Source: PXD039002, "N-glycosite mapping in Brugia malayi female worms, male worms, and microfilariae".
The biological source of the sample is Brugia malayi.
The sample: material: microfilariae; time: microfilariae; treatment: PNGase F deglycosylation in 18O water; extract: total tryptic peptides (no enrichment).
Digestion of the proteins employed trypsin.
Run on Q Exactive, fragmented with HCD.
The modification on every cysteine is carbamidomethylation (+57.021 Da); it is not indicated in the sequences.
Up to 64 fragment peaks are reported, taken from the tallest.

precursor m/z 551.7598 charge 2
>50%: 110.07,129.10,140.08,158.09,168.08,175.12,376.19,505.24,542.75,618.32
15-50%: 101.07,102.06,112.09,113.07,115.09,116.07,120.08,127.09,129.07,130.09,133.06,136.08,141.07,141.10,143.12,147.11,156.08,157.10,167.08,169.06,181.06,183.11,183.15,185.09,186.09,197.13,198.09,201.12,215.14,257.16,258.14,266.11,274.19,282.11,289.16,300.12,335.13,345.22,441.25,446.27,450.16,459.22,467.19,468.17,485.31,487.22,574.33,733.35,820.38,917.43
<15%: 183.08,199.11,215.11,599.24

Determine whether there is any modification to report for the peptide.
No reportable modification.

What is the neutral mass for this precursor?
Mass (neutral) 1101.505 Da, computed as (m/z − 1.00728) × 2.

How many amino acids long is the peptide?
Residue count: 11.

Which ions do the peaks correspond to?
a1	101.07
immonium E	102.06
immonium R-NH3	112.09
internal PS-CO	157.10
a2	158.09
internal PS-H2O	167.08
b2-H2O	168.08
b2-NH3	169.06
y1	175.12
internal PS	185.09
b2	186.09
y2-NH3	215.11
b3-NH3	266.11
internal PSD-H2O	282.11
y3	289.16
internal PSD	300.12
y4	376.19
y9^2	459.22
b5-H2O	467.19
b5-NH3	468.17
y5-H2O	487.22
y5	505.24
p-H2O^2	542.75
y6	618.32
y7	733.35
y8	820.38
y9	917.43

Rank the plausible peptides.
QGPSDIESGGR [firm]

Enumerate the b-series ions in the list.
b2.

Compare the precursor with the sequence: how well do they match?
The theoretical value, m/z 551.7598, yields a relative error of 0.0 ppm.

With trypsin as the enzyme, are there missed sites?
It has none.

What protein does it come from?
Bm3385 (Bm3385, A0A4E9FRZ2), residues 278 to 288.